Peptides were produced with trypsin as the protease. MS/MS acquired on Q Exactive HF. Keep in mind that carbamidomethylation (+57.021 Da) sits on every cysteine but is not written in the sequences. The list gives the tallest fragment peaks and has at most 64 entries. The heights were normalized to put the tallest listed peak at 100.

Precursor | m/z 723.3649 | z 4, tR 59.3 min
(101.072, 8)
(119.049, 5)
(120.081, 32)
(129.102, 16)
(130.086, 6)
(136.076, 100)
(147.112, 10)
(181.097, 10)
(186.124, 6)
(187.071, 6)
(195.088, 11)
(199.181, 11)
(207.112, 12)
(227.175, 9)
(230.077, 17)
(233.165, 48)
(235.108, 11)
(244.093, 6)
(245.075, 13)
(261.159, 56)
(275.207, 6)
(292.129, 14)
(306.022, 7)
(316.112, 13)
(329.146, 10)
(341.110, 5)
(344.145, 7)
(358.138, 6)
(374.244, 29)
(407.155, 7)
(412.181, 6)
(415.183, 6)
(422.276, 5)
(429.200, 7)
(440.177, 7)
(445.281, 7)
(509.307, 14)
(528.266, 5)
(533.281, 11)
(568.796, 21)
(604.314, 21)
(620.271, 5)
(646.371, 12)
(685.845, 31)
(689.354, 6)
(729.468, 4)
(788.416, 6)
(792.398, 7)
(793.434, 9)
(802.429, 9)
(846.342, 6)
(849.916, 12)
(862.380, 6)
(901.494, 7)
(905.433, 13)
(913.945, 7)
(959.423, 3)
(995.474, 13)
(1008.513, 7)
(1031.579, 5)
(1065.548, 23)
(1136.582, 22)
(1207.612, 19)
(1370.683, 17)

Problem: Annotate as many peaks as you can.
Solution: y1 +K (147.112), y2 +K (275.207), y3 +F (422.276), y4 +S (509.307), y5 +H (646.371), y6 +F (793.434), y8 +SQ (1008.513), y9 +G (1065.548), y9++ (533.281), y10 +A (1136.582), y10++ (568.796), y11 +A (1207.612), y11++ (604.314), y12 +Y (1370.683), y12++ (685.845), y14++ +NV (792.398), y15++ +D (849.916), y16++ +Q (913.945), y17++ +Y (995.474), b2 +LF (261.159), b3 +L (374.244), b7 (802.429), b8 +V (901.494), y1-H2O (129.102), y1-NH3 (130.086), y16-NH3++ (905.433), a2 (233.165), internal-AD (187.071), internal-LL-CO (199.181), internal-YA-CO (207.112), internal-LL (227.175), internal-DN (230.077), internal-YA (235.108), internal-QD (244.093), internal-DE (245.075), internal-YQ (292.129), internal-ADE (316.112), internal-DNV (329.146), internal-DEV (344.145), internal-QDN (358.138), internal-YQD (407.155), internal-ADEV (415.183), internal-LADE (429.200), internal-FLLA (445.281), immonium Q (101.072), immonium F (120.081), immonium Y (136.076)

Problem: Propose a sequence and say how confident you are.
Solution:
1. LFLLADEVYQDNVYAAGSQFHSFKK: 0.99

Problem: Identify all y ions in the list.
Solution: y1, y2, y3, y4, y5, y6, y8, y9, y10, y11, y12, y14, y15, y16 and y17.

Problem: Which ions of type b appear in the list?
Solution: b2, b3, b7 and b8.